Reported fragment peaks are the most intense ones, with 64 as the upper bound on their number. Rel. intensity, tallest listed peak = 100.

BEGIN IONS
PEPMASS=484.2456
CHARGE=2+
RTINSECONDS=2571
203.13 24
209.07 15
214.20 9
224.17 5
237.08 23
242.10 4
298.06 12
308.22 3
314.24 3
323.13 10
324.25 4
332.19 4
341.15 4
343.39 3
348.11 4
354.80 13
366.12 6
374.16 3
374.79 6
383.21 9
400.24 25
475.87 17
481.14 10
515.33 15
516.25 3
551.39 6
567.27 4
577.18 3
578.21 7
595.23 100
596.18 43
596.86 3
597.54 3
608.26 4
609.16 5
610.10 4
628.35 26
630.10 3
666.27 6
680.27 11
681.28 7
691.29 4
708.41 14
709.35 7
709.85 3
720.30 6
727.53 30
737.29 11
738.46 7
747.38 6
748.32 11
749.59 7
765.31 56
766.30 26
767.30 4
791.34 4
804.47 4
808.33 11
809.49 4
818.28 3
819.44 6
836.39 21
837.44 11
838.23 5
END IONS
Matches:
- HVEDNLGAL: confident, 99%
Modifications: none
Calculated monoisotopic mass: 966.4771 Da
Precursor error: -0.4 ppm
Cleavages seen: 7 of 8
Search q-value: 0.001
Specificity: one end was not made by the enzyme
Stretches of unproven order: H1-V2
Fragment annotation: 203.13 is y2 | 209.07 is a2 | 237.08 is b2 | 242.10 is y3-18 | 348.11 is b3-18 | 354.80 is b6^2 | 366.12 is b3 | 383.21 is b7^2 | 481.14 is b4 | 567.27 is a5 | 577.18 is b5-18 | 578.21 is b5-17 | 595.23 is b5 | 596.18 is b5 M+1 | 691.29 is b6-17 | 708.41 is b6 | 709.35 is b6 M+1 | 747.38 is b7-18 | 748.32 is b7-17 | 765.31 is b7 | 766.30 is b7 M+1 | 818.28 is b8-18 | 819.44 is b8-17 | 836.39 is b8 | 837.44 is b8 M+1

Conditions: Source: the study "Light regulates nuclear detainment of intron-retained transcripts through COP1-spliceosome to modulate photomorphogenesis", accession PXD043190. The sample comes from Arabidopsis thaliana. Recorded for this sample: genotype: DCS6 overexpression (YFP tag); treatment: immunoprecipitation bait DCS6 (YFP tag). Peptides were generated by digestion with trypsin. Setup: Orbitrap Fusion, HCD. Fragment m/z values are accurate only to about 0.5.